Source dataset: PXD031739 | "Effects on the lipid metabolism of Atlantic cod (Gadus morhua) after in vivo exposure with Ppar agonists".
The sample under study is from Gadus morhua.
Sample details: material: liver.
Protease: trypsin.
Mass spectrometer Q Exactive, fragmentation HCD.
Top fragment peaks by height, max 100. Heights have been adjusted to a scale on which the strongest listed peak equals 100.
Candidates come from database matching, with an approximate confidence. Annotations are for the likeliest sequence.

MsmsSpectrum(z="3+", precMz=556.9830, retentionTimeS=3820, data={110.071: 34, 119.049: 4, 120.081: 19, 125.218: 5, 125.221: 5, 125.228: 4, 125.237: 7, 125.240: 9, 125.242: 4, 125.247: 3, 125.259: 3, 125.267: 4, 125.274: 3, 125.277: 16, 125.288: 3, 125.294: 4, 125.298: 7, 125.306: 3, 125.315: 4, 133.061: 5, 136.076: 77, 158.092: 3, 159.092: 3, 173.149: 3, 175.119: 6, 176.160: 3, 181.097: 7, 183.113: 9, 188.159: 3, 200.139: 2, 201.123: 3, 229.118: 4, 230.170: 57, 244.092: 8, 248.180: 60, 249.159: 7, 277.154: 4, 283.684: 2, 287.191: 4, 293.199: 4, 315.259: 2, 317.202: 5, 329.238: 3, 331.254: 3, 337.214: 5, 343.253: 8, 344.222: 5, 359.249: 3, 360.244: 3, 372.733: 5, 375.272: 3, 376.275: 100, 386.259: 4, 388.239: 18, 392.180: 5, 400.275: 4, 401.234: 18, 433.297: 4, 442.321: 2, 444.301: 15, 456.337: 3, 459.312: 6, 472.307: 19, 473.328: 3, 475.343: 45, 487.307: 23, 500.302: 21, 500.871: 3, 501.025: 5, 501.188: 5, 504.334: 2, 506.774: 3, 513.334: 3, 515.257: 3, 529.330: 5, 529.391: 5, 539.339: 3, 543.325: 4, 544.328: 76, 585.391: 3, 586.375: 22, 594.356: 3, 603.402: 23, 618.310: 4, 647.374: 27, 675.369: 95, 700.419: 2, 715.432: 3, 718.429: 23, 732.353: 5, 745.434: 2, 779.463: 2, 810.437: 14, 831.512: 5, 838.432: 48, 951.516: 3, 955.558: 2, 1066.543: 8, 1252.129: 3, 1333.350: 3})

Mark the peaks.
376.275 → y1 +K[TMT6plex]
475.343 → y2 +V
603.402 → y3 +Q
718.429 → y4 +D
831.512 → y5 +L
317.202 → b1 +[TMT6plex]-S
388.239 → b2 +A
487.307 → b3 +V
544.328 → b4 +G
675.369 → b5 +M
838.432 → b6 +Y
951.516 → b7 +L
1066.543 → b8 +D
359.249 → y1-NH3
585.391 → y3-H2O
586.375 → y3-NH3
700.419 → y4-H2O
360.244 → a2
459.312 → a3
647.374 → a5
810.437 → a6
201.123 → int LD-CO
229.118 → int LD
244.092 → int DQ
249.159 → int YL-CO
277.154 → int YL
392.180 → int YLD
136.076 → immonium Y
230.170 → cleaved tag

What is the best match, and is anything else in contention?
[TMT6plex]-SAVGMYLDQVK[TMT6plex], very strong, 99%

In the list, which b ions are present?
b1, b2, b3, b4, b5, b6, b7 and b8.